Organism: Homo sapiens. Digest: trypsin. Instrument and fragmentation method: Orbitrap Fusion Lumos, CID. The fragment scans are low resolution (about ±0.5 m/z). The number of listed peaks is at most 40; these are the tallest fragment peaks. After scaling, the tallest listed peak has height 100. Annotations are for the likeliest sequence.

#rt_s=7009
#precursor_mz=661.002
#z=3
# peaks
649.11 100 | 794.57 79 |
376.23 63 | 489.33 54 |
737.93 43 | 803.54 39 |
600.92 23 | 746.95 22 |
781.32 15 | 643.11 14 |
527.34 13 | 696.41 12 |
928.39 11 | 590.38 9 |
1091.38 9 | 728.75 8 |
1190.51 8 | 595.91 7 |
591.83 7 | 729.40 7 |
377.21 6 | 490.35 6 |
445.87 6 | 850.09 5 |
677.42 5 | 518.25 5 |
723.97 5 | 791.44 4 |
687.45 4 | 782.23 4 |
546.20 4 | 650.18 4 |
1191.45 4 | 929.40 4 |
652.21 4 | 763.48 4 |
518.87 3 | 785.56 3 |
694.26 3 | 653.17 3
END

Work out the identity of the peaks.
794.57 = b13-H2O(2+), 376.23 = y1, 489.33 = y2, 737.93 = b12-H2O(2+), 803.54 = b13(2+), 600.92 = y8(2+), 746.95 = b12(2+), 781.32 = b6, 527.34 = y7(2+), 696.41 = b11(2+), 928.39 = b7, 590.38 = y3, 1091.38 = b8, 1190.51 = b9, 595.91 = b9(2+), 591.83 = y8-H2O(2+), 377.21 = y1 iso1, 490.35 = y2 iso1, 445.87 = y6(2+), 850.09 = y12-H2O(2+), 677.42 = y4, 518.25 = y7-H2O(2+), 791.44 = y5, 687.45 = b11-H2O(2+), 782.23 = b6 iso1, 546.20 = b8(2+), 1191.45 = b9 iso1, 929.40 = b7 iso1

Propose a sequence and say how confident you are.
YTDC(cam)LQFYVNSTLK(tmt)
Confidence: 0.99

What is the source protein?
Reticulon-1 (RTN1, Q16799), residues 675 to 688.